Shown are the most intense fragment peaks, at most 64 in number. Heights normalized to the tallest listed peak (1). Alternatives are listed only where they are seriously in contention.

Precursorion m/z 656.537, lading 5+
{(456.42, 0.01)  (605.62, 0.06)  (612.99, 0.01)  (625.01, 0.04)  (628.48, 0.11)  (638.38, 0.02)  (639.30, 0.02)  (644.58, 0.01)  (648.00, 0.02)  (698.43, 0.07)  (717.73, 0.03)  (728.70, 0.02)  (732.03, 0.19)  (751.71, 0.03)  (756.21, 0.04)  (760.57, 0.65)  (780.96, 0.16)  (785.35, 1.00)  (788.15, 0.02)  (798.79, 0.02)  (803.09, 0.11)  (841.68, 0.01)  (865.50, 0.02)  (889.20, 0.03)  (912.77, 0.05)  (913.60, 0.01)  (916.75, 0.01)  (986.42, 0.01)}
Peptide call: AAVNGMAAHGGLHPYGATFFVFSDYLKPALR
Assignment confidence: good, 85%
Other candidates: another sequence or form (speculative, 15%)
Mods: none | Chemical formula: C153H224N40O39S | Calculated monoisotopic mass: 3277.6495 Da | Share of listed intensity explained: 1% | Backbone bonds with an ion: 1 of 30 | Species: Staphylococcus aureus | Precursor neutral mass: 3277.649 Da | Termini: one end was not made by the enzyme | Order not shown by the fragments: A1-F19, F20-R31
Interpreted peaks:
728.70  y12++

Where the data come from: Source organism: Staphylococcus aureus subsp. aureus str. Newman. Sample conditions: strain: Newman; material: cells; medium: chemically defined medium without methionine; treatment: methionine addition after methionine deprivation; dose: 10 mM methionine. Peptides were produced with trypsin as the protease. Low-resolution MS/MS; allow 0.5 m/z on fragment masses.